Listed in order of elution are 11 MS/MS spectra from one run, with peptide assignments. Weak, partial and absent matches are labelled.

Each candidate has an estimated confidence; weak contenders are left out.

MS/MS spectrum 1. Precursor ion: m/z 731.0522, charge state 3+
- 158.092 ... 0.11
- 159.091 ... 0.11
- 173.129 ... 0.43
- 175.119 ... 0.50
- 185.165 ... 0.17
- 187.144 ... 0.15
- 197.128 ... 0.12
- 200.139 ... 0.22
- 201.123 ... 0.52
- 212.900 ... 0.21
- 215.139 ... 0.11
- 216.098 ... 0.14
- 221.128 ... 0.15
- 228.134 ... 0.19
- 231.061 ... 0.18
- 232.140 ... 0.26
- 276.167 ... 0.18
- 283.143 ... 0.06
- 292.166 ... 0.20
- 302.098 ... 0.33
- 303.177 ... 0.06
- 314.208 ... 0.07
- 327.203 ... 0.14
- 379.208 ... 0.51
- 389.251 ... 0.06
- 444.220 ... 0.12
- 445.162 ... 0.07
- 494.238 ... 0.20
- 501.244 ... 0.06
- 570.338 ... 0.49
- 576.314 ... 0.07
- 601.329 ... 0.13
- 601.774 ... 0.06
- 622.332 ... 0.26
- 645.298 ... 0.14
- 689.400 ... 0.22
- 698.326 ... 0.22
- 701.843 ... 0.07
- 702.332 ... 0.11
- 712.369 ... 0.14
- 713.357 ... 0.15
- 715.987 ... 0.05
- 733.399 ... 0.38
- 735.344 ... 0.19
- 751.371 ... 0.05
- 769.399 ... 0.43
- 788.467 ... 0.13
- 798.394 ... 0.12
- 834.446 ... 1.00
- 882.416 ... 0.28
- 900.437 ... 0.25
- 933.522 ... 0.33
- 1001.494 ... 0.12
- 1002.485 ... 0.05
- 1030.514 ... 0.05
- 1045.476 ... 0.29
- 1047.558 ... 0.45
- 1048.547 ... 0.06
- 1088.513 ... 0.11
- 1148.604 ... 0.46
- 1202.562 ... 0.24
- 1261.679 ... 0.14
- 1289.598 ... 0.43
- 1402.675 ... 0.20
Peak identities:
y1-NH3: 158.092
y1: 175.119
y2: 232.140
internal NIV: 327.203
y3: 379.208
y4: 494.238
y8 2+: 501.244
b5: 576.314
y11 2+: 601.774
y5: 622.332
y12 2+: 645.298
b6: 689.400
y13 2+: 701.843
y14 2+: 751.371
y6: 769.399
b7: 788.467
y7-H2O: 882.416
y7: 900.437
y8: 1001.494
y9: 1088.513
y11: 1202.562
y12: 1289.598
y13: 1402.675
Possible identities:
1. GLYKNIVLSGGSTMFKDFGR isolated at M+1, 99%
Calculated mass: 2189.1303 Da
Share of listed intensity explained: 36%

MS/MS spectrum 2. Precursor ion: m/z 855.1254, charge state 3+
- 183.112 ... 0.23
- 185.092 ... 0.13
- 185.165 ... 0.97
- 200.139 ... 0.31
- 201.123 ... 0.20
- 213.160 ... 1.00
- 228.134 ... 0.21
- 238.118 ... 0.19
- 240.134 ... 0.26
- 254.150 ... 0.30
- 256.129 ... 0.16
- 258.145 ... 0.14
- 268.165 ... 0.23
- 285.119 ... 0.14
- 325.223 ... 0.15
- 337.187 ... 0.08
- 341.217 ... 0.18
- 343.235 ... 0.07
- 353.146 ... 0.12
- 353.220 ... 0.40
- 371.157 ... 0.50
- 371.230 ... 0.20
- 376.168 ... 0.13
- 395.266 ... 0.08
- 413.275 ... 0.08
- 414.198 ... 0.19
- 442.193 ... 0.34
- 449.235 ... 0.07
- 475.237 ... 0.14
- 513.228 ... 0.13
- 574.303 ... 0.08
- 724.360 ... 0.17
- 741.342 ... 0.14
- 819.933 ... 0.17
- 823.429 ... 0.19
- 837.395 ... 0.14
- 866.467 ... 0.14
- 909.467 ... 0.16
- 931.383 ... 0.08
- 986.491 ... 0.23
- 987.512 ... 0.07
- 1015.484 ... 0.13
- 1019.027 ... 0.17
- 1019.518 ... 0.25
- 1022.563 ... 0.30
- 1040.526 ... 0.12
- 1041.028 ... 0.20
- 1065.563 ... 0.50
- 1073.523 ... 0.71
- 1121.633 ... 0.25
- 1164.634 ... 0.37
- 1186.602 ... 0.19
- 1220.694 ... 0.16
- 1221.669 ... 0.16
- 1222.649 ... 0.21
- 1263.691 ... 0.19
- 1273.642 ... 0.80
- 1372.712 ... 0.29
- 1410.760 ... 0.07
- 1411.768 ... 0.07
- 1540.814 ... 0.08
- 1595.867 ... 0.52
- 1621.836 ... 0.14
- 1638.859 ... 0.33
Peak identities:
a2: 185.165
b2: 213.160
internal SAP-H2O: 238.118
internal SAP: 256.129
internal PSAD: 371.157
internal PMF: 376.168
b4-H2O: 395.266
b4: 413.275
internal PSADA: 442.193
internal PMFV: 475.237
y10-NH3 2+: 574.303
y14 2+: 819.933
y7: 909.467
y19 2+: 1040.526
y19 2+ iso1: 1041.028
y9: 1065.563
y10: 1164.634
y11: 1263.691
y12: 1410.760
y12 iso1: 1411.768
y14-NH3: 1621.836
y14: 1638.859
Possible identities:
1. VIISAPSADAPMFVVGVNEGKYK[+43.0058]K, 25%
2. VIISAPSADAPMFVVGVNEGK[+43.0058]YKK, 15%
3. other, 60%
Same sequence; the site is what is uncertain.

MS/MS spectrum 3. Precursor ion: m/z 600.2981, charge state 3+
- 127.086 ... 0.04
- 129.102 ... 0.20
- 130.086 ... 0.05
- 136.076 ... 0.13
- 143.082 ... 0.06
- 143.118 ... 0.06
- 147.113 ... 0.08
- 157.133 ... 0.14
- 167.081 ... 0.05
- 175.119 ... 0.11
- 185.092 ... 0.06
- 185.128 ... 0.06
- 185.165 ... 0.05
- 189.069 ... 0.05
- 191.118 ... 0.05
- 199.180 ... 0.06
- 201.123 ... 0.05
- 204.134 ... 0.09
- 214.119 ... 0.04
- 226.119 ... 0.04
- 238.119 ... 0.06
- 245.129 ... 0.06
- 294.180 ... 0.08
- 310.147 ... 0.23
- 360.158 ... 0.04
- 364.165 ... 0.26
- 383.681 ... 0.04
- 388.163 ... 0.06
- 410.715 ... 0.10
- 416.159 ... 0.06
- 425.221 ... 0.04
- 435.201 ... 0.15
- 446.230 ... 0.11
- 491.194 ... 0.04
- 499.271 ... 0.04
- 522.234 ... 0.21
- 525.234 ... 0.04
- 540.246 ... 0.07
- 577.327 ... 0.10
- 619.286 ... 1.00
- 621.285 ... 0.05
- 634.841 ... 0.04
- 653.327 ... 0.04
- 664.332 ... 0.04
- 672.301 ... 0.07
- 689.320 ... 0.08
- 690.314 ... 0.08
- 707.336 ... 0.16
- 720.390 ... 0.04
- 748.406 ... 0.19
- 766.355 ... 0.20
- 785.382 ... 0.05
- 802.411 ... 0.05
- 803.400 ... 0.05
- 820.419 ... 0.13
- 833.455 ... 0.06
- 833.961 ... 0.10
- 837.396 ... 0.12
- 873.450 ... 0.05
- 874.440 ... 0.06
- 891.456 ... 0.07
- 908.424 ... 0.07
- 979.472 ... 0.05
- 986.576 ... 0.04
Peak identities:
y1-H2O: 129.102
y1-NH3: 130.086
internal AA: 143.082
y1: 147.113
internal LA-CO: 157.133
internal PS-H2O: 167.081
internal PS: 185.092
internal LA: 185.128
y2: 204.134
internal AAA: 214.119
internal FP: 245.129
y6 2+: 310.147
y3: 364.165
y7 2+: 383.681
b7 2+: 410.715
internal PSAC[+57.0215]: 416.159
y4: 435.201
b8 2+: 446.230
y5: 522.234
y6: 619.286
b6-H2O: 689.320
b6-NH3: 690.314
b6: 707.336
y7: 766.355
b7-H2O: 802.411
b7-NH3: 803.400
b7: 820.419
y8: 837.396
b8-H2O: 873.450
b8: 891.456
y9: 908.424
y10: 979.472
Possible identities:
1. TGK[+43.0058]ETFLAAAFPSAC[+57.0215]GK, 70%
2. [+43.0058]-TGKETFLAAAFPSAC[+57.0215]GK, 15%
3. other, 15%
Same sequence; the site is what is uncertain.

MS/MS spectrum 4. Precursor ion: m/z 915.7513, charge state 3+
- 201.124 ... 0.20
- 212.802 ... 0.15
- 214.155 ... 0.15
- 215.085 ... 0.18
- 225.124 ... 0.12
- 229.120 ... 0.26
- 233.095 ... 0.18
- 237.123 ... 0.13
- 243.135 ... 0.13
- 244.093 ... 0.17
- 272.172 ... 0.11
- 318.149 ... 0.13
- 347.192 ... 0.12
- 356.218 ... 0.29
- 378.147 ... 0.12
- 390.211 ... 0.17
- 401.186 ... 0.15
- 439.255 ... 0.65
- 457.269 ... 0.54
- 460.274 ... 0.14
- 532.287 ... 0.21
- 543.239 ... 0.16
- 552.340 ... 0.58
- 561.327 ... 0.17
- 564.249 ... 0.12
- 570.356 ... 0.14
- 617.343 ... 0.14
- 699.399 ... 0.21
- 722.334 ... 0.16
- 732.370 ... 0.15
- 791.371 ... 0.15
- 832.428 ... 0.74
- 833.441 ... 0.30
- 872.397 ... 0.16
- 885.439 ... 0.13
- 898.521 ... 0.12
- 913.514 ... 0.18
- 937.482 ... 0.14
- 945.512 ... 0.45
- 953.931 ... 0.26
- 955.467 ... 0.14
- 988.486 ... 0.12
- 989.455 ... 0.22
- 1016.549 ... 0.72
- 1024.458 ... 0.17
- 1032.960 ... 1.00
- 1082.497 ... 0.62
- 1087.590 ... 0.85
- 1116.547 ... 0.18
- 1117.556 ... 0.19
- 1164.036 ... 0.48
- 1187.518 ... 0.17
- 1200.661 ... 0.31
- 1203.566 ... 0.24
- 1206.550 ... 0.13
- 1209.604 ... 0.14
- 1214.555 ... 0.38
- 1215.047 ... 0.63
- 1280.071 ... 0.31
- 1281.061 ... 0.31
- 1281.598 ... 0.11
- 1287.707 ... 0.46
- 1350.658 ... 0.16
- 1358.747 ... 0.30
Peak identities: no ion series assigned
Possible identities: not identified

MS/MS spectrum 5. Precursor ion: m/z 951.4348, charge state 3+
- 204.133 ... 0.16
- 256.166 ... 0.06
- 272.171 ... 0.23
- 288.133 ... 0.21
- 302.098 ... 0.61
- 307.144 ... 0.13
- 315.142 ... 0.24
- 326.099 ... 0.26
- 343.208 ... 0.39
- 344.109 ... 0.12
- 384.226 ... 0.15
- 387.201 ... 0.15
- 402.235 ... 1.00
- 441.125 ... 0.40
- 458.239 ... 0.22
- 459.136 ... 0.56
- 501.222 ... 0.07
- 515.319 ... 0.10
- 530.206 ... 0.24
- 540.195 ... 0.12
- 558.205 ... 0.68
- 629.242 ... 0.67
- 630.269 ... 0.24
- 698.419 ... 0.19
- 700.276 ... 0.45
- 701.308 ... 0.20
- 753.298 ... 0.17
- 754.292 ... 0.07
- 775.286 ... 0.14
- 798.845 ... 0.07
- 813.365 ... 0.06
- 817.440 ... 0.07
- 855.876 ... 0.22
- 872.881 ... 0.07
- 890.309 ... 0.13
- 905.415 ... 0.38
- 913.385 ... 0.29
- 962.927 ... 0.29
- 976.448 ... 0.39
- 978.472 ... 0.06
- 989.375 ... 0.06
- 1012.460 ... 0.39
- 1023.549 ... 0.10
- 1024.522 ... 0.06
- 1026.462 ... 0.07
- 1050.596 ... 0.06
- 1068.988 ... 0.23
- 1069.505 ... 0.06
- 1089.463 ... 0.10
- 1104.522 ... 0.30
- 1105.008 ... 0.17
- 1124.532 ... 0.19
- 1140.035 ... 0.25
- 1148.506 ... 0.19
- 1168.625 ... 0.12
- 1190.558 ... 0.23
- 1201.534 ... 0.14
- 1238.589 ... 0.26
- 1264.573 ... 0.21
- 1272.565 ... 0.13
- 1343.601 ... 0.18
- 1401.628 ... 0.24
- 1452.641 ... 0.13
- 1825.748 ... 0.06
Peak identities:
internal AAL: 256.166
y2: 272.171
b3: 302.098
y3: 343.208
y4: 458.239
y7: 701.308
y16 2+: 798.845
y17 2+: 855.876
y9: 905.415
y18 2+: 913.385
y19 2+: 962.927
y10: 976.448
y20 2+: 1012.460
y21 2+: 1068.988
y11: 1104.522
y23 2+: 1140.035
y25-NH3 2+: 1238.589
y12: 1264.573
y14: 1452.641
y18: 1825.748
Possible identities:
1. ADDGDVAALVVDNGSGMC[+57.0215]KAGFAGDDAPR isolated at M+1, 90%
Calculated mass: 2850.2549 Da
Share of listed intensity explained: 36%

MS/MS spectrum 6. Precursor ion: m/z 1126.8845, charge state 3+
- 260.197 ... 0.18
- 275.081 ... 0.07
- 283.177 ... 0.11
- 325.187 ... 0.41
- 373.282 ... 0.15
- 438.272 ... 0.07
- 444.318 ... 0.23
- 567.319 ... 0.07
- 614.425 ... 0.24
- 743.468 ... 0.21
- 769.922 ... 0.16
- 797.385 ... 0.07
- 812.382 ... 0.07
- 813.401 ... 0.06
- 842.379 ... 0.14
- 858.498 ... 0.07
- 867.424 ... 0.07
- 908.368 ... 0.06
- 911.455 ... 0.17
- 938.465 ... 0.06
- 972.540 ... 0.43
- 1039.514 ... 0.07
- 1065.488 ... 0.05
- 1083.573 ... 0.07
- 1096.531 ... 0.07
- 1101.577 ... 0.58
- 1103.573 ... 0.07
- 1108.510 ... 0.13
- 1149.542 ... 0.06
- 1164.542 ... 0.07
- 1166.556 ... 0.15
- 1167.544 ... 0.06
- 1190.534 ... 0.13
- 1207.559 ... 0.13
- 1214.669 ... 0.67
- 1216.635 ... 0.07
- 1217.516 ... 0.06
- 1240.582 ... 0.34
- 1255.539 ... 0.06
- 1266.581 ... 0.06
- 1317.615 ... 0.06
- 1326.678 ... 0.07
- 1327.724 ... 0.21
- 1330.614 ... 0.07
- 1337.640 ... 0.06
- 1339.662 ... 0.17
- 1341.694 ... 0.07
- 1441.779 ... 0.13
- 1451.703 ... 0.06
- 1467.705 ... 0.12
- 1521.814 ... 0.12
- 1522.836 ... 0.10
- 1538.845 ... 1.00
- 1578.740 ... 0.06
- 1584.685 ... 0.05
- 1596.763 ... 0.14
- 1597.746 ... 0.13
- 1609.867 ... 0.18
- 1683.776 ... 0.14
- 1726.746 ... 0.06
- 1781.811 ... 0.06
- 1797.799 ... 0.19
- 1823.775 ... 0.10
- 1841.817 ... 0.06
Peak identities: no ion series assigned
Possible identities: none found

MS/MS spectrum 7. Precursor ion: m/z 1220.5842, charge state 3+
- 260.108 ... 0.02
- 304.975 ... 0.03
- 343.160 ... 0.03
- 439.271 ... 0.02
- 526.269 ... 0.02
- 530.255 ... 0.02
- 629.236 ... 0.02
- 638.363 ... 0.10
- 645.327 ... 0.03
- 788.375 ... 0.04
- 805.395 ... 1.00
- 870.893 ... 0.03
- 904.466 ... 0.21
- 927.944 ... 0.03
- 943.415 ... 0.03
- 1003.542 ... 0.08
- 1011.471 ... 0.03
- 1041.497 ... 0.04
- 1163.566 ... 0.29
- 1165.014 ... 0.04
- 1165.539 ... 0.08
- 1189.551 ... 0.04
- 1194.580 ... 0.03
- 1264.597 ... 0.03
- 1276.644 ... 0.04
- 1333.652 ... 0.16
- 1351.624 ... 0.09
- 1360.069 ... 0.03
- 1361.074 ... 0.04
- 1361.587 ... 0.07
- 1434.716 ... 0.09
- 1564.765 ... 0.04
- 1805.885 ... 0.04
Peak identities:
internal C[+57.0215]V: 260.108
b4: 343.160
y8-NH3: 788.375
y8: 805.395
b16 2+: 870.893
y9: 904.466
y10: 1003.542
b11: 1041.497
y11: 1163.566
y12: 1276.644
y13: 1333.652
b13: 1351.624
y14: 1434.716
y17: 1805.885
Possible identities:
1. AAEAAGMKPDVFYC[+57.0215]TQLLEETGIC[+57.0215]VVPGSGFGQR isolated at M+1, 90%
Calculated mass: 3657.7266 Da
Share of listed intensity explained: 75%

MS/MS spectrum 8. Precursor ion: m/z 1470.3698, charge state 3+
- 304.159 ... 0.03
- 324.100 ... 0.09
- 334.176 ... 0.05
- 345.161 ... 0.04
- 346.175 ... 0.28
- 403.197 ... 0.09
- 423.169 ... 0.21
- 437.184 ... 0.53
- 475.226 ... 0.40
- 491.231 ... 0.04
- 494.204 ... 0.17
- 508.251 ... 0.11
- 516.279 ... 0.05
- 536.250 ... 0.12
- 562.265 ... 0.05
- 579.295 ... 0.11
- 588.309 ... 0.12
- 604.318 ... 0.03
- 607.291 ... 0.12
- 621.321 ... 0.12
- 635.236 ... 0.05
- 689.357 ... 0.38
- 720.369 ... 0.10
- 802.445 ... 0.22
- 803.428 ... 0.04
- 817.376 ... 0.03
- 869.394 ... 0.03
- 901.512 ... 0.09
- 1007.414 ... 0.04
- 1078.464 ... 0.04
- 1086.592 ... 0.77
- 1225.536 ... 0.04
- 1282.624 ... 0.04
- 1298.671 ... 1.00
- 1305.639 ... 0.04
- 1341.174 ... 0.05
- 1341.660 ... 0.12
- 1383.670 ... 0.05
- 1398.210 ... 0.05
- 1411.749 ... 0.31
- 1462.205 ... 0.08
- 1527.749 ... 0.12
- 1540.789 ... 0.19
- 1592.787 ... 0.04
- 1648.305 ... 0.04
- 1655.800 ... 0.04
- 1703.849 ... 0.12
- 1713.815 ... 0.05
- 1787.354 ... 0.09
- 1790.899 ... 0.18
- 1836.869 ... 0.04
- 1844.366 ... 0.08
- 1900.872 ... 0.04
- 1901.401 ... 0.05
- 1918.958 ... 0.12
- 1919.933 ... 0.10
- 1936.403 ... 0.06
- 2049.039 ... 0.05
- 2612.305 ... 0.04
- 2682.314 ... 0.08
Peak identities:
y2: 304.159
internal C[+57.0215]Y: 324.100
internal YVA: 334.176
internal C[+57.0215]YV: 423.169
b3: 437.184
y4: 475.226
internal C[+57.0215]YVA: 494.204
b4: 536.250
a5: 579.295
y5: 588.309
b5: 607.291
y6: 689.357
b6: 720.369
y7: 802.445
b7-H2O: 817.376
y8: 901.512
y10: 1086.592
b10: 1225.536
y12: 1298.671
y24 2+: 1305.639
y25 2+: 1341.174
y13: 1411.749
y27 2+: 1462.205
y28 2+: 1527.749
y14: 1540.789
y15: 1703.849
y31 2+: 1713.815
y32 2+: 1787.354
y16: 1790.899
y34 2+: 1901.401
y17: 1918.958
Possible identities:
1. LC[+57.0215]YVALDFDQEMQ[+0.9840]IASTSSSLEKSYELPDGQVITIGNER isolated at M+1, 85%
2. other, 15%
Calculated mass: 4407.0774 Da
Share of listed intensity explained: 76%

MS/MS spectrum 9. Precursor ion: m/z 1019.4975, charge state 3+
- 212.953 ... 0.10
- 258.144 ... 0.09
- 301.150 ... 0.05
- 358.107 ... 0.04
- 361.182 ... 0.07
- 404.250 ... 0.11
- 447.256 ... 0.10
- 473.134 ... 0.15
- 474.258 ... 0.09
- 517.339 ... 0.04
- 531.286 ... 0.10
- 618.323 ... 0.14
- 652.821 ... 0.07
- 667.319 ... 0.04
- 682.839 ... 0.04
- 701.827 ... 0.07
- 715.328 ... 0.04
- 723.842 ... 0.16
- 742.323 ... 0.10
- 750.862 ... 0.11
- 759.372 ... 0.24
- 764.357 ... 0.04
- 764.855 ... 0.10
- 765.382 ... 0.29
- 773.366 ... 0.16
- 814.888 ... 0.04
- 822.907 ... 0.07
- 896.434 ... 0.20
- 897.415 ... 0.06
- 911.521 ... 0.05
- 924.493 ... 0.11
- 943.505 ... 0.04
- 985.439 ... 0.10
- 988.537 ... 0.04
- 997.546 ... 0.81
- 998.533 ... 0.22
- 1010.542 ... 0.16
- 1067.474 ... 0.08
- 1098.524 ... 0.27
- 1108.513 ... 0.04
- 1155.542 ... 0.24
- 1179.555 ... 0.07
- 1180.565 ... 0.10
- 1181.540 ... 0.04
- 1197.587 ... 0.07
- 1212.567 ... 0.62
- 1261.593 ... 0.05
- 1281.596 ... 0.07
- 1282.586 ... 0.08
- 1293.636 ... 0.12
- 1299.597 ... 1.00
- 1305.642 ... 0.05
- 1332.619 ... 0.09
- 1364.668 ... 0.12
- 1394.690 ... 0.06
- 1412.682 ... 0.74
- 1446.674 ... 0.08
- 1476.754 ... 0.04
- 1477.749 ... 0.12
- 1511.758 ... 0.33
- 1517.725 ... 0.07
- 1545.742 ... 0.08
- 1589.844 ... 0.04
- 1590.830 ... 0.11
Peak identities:
internal LSG: 258.144
y6-NH3 2+: 301.150
b3: 358.107
y3: 361.182
b4: 473.134
y4: 474.258
y5: 531.286
y6: 618.323
b12-NH3 2+: 715.328
b12 2+: 723.842
b6: 742.323
b13-H2O 2+: 764.357
b13-NH3 2+: 764.855
y7: 765.382
b13 2+: 773.366
b14 2+: 822.907
y8: 896.434
b8: 985.439
b9: 1098.524
y11: 1155.542
y12: 1212.567
b10: 1261.593
y13-H2O: 1281.596
y13-NH3: 1282.586
y13: 1299.597
b11: 1332.619
y14-H2O: 1394.690
y14: 1412.682
b12: 1446.674
y15: 1511.758
b13: 1545.742
Possible identities:
1. C[+39.9949]DVDIRKDLYANVVLSGGTTMFSGIADR, 70%
2. other, 30%

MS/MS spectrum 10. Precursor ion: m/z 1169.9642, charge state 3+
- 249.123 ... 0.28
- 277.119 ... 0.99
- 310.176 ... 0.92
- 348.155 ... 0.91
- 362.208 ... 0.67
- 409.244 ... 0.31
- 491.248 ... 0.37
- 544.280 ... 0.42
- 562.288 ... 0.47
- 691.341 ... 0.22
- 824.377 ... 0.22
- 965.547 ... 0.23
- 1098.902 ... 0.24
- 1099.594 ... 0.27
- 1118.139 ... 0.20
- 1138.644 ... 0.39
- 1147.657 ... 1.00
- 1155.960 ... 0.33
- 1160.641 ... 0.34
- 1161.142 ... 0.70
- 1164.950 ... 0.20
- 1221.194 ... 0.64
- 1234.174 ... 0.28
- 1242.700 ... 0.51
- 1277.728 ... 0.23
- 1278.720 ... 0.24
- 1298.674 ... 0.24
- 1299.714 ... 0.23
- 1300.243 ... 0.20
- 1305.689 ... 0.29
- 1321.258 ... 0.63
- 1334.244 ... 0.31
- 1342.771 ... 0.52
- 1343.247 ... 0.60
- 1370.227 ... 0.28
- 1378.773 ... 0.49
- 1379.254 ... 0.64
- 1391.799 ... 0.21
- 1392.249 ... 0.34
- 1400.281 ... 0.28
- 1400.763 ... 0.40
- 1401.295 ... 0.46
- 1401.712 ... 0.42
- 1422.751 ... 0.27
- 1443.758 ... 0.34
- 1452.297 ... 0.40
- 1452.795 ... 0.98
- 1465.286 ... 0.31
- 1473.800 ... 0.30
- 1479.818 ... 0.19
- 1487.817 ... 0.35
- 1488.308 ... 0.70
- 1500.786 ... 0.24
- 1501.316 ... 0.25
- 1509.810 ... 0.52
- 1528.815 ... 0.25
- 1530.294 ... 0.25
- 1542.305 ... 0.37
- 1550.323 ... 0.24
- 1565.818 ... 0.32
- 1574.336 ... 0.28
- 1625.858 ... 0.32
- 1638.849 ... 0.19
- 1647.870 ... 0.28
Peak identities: no ion series assigned
Possible identities: unassigned

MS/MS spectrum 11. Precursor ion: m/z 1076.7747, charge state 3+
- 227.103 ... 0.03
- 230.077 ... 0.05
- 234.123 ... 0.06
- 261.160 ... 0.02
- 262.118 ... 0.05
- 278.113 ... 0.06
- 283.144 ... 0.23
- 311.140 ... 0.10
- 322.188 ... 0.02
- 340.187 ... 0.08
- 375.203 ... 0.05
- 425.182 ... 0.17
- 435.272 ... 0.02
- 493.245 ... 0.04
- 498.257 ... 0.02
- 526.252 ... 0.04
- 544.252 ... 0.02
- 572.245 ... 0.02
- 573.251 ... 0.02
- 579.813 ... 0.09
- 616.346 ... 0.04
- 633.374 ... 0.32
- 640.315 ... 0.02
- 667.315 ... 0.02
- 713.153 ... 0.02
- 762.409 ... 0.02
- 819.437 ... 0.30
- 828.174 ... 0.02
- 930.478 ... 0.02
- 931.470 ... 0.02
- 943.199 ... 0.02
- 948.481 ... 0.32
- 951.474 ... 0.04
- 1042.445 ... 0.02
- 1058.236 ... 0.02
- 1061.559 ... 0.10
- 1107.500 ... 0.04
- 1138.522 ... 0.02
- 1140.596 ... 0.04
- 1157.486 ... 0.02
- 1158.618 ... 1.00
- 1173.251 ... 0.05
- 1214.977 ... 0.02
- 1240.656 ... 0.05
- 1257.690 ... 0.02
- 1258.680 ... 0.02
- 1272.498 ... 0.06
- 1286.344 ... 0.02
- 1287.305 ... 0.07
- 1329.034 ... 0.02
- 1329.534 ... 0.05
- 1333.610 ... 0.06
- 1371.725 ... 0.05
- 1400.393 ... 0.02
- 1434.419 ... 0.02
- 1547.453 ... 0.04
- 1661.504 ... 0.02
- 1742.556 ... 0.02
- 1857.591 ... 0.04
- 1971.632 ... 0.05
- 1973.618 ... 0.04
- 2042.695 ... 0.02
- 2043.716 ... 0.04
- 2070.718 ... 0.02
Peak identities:
internal EP: 227.103
internal DN: 230.077
internal NF-CO: 234.123
internal FL: 261.160
internal NF: 262.118
internal YN: 278.113
a2: 283.144
b2: 311.140
y2: 322.188
internal PIE: 340.187
internal NFL: 375.203
b3: 425.182
y3: 435.272
internal PIEGE: 526.252
b4: 572.245
y10 2+: 579.813
y5-NH3: 616.346
y5: 633.374
b5-H2O: 667.315
y6: 762.409
y7: 819.437
y8-H2O: 930.478
y8: 948.481
y18 2+: 1042.445
y9: 1061.559
y10-H2O: 1140.596
y10: 1158.618
y21 2+: 1214.977
y11-NH3: 1240.656
y11: 1257.690
y22 2+: 1272.498
y23 2+: 1329.034
y23 2+ iso1: 1329.534
y12: 1371.725
b14: 1742.556
b15: 1857.591
b16: 1971.632
a17: 2042.695
a17 iso1: 2043.716
b17: 2070.718
Possible identities:
1. FYNFLDDDDDDDDDDNVPIEGEPTLFR and a sodium ion in place of a proton (+21.982 Da), position not fixed by the fragments, 90%

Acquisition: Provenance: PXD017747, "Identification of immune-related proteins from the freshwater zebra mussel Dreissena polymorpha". The origin of the sample is Dreissena polymorpha. The peptides result from digestion with trypsin. Source instrument: Q Exactive HF.